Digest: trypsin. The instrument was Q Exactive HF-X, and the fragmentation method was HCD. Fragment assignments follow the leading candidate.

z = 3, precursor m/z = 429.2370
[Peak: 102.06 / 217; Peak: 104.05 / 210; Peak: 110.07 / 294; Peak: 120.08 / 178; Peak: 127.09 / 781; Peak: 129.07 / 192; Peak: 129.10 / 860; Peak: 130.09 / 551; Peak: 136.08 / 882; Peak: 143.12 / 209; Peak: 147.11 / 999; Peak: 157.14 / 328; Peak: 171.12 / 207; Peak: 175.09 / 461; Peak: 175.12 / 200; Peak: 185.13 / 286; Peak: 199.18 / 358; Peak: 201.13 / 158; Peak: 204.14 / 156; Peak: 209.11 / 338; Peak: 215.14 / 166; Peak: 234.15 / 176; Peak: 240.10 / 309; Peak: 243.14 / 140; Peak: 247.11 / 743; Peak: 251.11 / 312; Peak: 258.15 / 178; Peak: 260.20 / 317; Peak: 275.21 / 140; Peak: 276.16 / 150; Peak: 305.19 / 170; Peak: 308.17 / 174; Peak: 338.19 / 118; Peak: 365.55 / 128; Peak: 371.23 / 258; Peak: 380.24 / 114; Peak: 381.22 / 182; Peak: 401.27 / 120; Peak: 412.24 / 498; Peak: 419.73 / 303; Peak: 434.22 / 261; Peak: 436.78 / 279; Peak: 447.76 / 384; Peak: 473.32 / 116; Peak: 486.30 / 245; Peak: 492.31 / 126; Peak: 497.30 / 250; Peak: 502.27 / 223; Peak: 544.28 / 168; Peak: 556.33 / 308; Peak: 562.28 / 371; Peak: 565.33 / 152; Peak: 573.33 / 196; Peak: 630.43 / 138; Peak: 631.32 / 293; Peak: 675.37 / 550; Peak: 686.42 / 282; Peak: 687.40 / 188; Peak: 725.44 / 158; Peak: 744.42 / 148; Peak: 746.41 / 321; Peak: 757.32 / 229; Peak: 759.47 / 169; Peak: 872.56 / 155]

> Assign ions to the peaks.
[(147.11, "y(1)"), (276.16, "y(2)"), (486.30, "y(4)"), (573.33, "y(5)"), (686.42, "y(6)"), (412.24, "y(7)^2"), (447.76, "y(8)^2"), (497.30, "y(9)^2"), (129.10, "y(1)-18"), (130.09, "y(1)-17"), (258.15, "y(2)-18"), (371.23, "y(3)-18"), (102.06, "a(1)"), (308.17, "internal VAH"), (338.19, "internal HLS"), (110.07, "imm(H)"), (136.08, "imm(Y)")]

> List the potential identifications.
{"EYVAHLSPIEK": "99%"}

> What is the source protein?
Mga helix-turn-helix domain-containing protein (CKN69_06380, A0A2R8A2X8, Carnobacterium divergens), residues 198 to 208.

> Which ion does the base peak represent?
Ion: y(1). m/z: 147.11. Corresponds to the last residue (K), charge 1+.

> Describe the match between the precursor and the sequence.
Expected m/z 429.2311; deviation +13.8 ppm.

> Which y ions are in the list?
y1, y2, y4, y5, y6, y7, y8 and y9.